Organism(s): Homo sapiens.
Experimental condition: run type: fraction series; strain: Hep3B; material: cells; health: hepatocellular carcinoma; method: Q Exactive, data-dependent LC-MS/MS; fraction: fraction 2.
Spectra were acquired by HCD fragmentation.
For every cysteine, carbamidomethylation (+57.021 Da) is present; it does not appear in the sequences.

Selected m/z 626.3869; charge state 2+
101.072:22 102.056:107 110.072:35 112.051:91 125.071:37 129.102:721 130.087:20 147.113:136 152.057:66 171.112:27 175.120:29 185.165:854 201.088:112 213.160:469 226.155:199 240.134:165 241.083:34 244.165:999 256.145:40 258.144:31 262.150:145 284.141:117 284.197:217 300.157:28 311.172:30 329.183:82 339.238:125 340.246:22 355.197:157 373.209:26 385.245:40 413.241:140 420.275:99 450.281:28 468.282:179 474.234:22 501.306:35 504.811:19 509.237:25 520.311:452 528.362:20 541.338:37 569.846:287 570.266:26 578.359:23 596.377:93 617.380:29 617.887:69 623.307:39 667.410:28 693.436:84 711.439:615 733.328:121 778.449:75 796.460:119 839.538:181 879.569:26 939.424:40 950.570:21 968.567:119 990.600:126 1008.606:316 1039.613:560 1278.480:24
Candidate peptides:
  LVAEKPLKEPK, probability 0.99
Precursor mass error: -0.5 ppm | Intensity explained: 86% | Protein: Glycine--tRNA ligase (GARS1, P41250) | Position in protein: 480-490 | Protein's organism: Homo sapiens | Neutral mass: 1250.759 Da
Peak labels:
| m/z | ion |
|---|---|
| 147.113 | y1 |
| 244.165 | y2 |
| 373.209 | y3 |
| 501.306 | y4 |
| 711.439 | y6 |
| 839.538 | y7 |
| 420.275 | y7++ |
| 968.567 | y8 |
| 1039.613 | y9 |
| 520.311 | y9++ |
| 569.846 | y10++ |
| 213.160 | b2 |
| 284.197 | b3 |
| 413.241 | b4 |
| 541.338 | b5 |
| 879.569 | b8 |
| 1008.606 | b9 |
| 504.811 | b9++ |
| 129.102 | y1-H2O |
| 130.087 | y1-NH3 |
| 226.155 | y2-H2O |
| 355.197 | y3-H2O |
| 596.377 | y5-H2O |
| 693.436 | y6-H2O |
| 950.570 | y8-H2O |
| 990.600 | b9-H2O |
| 185.165 | a2 |
| 385.245 | a4 |
| 617.380 | precursor-H2O++ |
| 171.112 | internal VA |
| 201.088 | internal AE |
| 240.134 | internal EK-H2O |
| 258.144 | internal EK |
| 300.157 | internal VAE |
| 311.172 | internal AEK-H2O |
| 329.183 | internal AEK |
| 339.238 | internal KPL |
| 468.282 | internal EKPL |
| 102.056 | E immonium |